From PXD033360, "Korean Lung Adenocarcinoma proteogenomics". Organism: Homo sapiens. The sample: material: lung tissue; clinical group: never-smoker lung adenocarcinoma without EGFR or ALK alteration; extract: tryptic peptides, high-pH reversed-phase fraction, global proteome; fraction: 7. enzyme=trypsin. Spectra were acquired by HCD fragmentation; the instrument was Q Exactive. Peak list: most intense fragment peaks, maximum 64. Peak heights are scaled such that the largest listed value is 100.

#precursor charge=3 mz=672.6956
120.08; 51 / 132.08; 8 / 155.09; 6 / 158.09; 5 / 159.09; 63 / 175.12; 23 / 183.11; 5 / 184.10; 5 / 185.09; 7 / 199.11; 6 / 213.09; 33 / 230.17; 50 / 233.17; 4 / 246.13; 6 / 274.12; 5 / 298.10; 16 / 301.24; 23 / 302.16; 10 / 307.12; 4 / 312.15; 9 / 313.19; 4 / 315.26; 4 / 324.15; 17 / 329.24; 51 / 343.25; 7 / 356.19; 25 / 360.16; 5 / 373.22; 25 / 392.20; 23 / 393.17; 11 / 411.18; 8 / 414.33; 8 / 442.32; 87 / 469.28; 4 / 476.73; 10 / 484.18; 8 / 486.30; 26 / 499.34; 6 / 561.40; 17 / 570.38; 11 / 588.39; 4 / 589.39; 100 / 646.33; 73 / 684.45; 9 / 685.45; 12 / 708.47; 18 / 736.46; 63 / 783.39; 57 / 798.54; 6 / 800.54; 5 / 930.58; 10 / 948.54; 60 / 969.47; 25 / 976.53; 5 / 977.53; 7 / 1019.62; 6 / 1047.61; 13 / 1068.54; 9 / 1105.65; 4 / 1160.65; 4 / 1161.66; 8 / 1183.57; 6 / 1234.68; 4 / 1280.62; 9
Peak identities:
- y1, 175.12
- y3, 373.22
- y4, 486.30
- y5, 646.33
- y6, 783.39
- y6++, 392.20
- y7, 969.47
- y8, 1068.54
- y9, 1183.57
- y10, 1280.62
- b1, 329.24
- b2, 442.32
- b3, 589.39
- b4, 736.46
- b6, 948.54
- b7, 1047.61
- y1-NH3, 158.09
- y3-NH3, 356.19
- y4-NH3, 469.28
- y7-NH3++, 476.73
- a1, 301.24
- a2, 414.33
- a3, 561.40
- a4, 708.47
- a7, 1019.62
- internal PD-CO, 185.09
- internal PT, 199.11
- internal PD, 213.09
- internal C[Carbamidomethyl]L-CO, 246.13
- internal C[Carbamidomethyl]L, 274.12
- internal HC[Carbamidomethyl], 298.10
- internal PDV, 312.15
- internal WH, 324.15
- internal FPD, 360.16
- internal HC[Carbamidomethyl]L, 411.18
- internal WHC[Carbamidomethyl], 484.18
- imm(F), 120.08
- imm(W), 159.09
- whole tag, 230.17
Hits: {"[TMT6plex]-VLFFPDVWHC[Carbamidomethyl]LPTR": 0.99}
Elemental formula: C94[13C]4H143N22[15N]O21S
Monoisotopic mass: 2015.0654 Da
Precursor error: -0.2 ppm
Cleavages seen: 12 of 13
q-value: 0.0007
Source protein: Cell division cycle and apoptosis regulator protein 1 (CCAR1, Q8IX12)
Residues: 570-583
Residues whose order the peaks leave open: P12-T13